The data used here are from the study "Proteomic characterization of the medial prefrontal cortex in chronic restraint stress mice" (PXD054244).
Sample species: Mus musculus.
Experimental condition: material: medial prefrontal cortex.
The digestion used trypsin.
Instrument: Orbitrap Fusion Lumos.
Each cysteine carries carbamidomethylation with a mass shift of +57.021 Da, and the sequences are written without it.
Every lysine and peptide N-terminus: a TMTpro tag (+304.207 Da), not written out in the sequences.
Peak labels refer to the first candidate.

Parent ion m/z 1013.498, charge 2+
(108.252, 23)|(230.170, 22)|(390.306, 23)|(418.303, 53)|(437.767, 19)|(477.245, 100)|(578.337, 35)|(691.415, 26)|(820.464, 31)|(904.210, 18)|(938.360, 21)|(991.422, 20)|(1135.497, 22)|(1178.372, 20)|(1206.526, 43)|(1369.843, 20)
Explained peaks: y4 at 477.245; b1 at 418.303; y13 at 1206.526; b2 at 578.337; b4 at 820.464; b3 at 691.415; a1 at 390.306; y12 at 1135.497
Best hit: ICLEAGSPTGSGDQSSR
Confidence: good
Molecular formula: C75[13C]7H137N23[15N]2O32S
Monoisotopic mass: 2024.9758 Da
Share of listed intensity explained: 67%
Source protein: APC membrane recruitment protein 2 (Amer2, Q8CCJ4)
Taxon: Mus musculus
Residues whose order the peaks leave open: G6-D13, Q14-R17